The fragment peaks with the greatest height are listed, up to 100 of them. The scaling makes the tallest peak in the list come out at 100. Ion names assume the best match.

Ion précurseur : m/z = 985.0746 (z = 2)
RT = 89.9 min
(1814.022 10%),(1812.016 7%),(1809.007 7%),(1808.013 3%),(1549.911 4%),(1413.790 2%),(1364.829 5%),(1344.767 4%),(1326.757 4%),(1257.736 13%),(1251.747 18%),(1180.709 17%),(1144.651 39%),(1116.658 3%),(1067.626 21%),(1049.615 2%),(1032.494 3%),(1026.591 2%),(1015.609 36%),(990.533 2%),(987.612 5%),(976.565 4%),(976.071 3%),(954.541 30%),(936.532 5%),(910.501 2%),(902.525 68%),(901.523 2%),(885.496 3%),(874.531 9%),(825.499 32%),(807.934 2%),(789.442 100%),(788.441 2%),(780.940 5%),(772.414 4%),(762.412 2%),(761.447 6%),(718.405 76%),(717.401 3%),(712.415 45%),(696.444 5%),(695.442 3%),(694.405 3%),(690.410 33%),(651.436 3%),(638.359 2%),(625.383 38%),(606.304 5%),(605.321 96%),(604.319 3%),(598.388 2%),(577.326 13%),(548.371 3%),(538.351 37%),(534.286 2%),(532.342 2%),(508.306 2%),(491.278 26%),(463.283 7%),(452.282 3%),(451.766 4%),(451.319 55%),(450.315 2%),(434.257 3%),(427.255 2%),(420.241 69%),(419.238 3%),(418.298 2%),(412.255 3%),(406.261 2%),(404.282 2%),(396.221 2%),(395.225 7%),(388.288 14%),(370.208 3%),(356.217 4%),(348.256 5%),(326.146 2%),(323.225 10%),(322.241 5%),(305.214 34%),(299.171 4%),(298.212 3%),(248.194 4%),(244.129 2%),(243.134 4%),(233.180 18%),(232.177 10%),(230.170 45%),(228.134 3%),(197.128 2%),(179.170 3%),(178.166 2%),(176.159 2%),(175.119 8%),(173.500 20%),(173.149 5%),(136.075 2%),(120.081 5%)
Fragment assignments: {"y1": 451.319, "y2": 538.351, "y3": 625.383, "y4": 712.415, "y5": 825.499, "y6": 954.541, "y7": 1067.626, "y8": 1180.709, "y9": 1251.747, "y10": 1364.829, "y12": 1549.911, "b1": 420.241, "b2": 491.278, "b3": 605.321, "b4": 718.405, "b5": 789.442, "b6": 902.525, "b7": 1015.609, "b8": 1144.651, "b9": 1257.736, "b10": 1344.767, "y4-18": 694.405, "y6-18": 936.532, "y7-18": 1049.615, "b5-17": 772.414, "b6-17": 885.496, "b10-18": 1326.757, "b11-18": 1413.790, "a2": 463.283, "a3": 577.326, "a4": 690.410, "a5": 761.447, "a6": 874.531, "a7": 987.612, "a8": 1116.658, "precursor-18^2+": 976.071, "precursor-17^2+": 976.565, "int. NI": 228.134, "int. LE": 243.134, "int. IAL": 298.212, "int. ANI": 299.171, "int. LLE": 356.217, "int. ANIA": 370.208, "int. NIAL": 412.255, "int. ALLE": 427.255, "whole tag": 305.214}
Sequence: (+304.21)-DANIALLELSSSK(+304.21) (confident)
Modifications: a TMTpro tag on the N-terminus and a TMTpro tag on K13; Molecular formula: C74[13C]14H151N17[15N]4O28; Precursor mass error: -2.1 ppm; Explained intensity: 78%; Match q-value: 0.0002; Taxon: Rattus norvegicus; Observed mass: 1968.135 Da; Order not fixed by the main ion series: none

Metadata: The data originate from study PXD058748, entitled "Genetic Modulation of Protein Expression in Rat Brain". Organism(s): Rattus norvegicus. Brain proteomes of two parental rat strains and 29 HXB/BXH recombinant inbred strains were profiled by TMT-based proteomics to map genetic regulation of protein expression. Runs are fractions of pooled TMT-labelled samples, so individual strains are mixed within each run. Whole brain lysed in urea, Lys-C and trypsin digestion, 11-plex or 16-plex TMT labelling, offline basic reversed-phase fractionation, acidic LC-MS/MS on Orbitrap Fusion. For digestion, trypsin was used. MS instrument: Orbitrap Fusion | fragmentation: HCD.